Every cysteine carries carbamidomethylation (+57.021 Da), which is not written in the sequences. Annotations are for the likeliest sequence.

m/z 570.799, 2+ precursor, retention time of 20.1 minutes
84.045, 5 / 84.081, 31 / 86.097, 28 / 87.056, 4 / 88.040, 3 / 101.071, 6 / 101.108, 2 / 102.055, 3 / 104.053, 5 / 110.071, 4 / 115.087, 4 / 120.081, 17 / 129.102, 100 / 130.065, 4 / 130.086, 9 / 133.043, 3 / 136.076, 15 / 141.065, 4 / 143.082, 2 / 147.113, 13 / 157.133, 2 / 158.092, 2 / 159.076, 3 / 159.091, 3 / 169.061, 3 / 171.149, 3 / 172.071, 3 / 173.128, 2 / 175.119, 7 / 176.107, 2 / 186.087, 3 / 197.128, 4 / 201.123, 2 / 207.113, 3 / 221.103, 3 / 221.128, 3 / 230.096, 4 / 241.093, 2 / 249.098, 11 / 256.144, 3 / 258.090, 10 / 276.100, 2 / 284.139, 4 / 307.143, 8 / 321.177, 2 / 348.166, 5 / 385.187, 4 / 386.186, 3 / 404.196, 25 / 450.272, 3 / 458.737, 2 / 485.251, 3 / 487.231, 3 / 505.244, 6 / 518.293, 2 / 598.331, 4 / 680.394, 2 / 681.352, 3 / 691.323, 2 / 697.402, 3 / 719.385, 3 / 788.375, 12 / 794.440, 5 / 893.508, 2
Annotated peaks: y1 +K (147.113), y2 +C (307.143), y3 +P (404.196), y4 +T (505.244), y5 +W (691.323), y6 +P (788.375), y7++ +K (458.737), b4 (450.272), y1-H2O (129.102), y1-NH3 (130.086), y3-H2O (386.186), y4-H2O (487.231), b2-H2O (207.113), b6-H2O (719.385), a1 (84.045), a2 (197.128), int(PWT) (385.187), immonium K-NH3 (84.081), immonium L/I (86.097), immonium Q (101.071), immonium K (101.108), immonium C(cam) (133.043), immonium W (159.091)
ID: [Gln->pyro-Glu]-QLKPWTPCK
Match confidence: 99%
Monoisotopic mass: 1139.5798 Da
Bonds covered: 7 of 8
Observed mass: 1139.583 Da
Stretches of unproven order: Q1-L2

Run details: The sample was digested using trypsin. Fragmentation was carried out by HCD, with Q Exactive as the instrument.